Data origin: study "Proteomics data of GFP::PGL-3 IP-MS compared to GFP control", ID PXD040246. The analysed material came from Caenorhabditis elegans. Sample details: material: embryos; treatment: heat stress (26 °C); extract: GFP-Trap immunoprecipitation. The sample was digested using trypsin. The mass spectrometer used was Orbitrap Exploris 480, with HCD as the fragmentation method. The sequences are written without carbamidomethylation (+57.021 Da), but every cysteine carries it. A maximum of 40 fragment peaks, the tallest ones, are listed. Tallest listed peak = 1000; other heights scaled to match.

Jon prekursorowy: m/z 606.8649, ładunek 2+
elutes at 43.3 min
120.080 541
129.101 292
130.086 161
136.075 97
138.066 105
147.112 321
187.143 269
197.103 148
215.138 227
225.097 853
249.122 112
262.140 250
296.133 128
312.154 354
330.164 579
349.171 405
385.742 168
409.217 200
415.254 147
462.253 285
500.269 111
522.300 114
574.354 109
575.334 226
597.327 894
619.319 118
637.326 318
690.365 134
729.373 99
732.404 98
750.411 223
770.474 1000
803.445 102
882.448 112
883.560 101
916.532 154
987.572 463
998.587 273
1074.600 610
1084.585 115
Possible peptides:
1. LTDLPVGTVIGK, strong
Elemental formula: C55H97N13O17; Calculated mass: 1211.7125 Da; Error: +2.2 ppm; Explained intensity: 35%; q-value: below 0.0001; Species: Caenorhabditis elegans; Observed mass: 1211.715 Da
Identified fragments: y1-H2O (129.10) | y1-NH3 (130.09) | y1 (147.11) | a2 (187.14) | b2 (215.14) | b3-H2O (312.15) | b3 (330.16) | y8++ (385.74) | y6 (574.35) | y8 (770.47) | y9 (883.56) | y10 (998.59)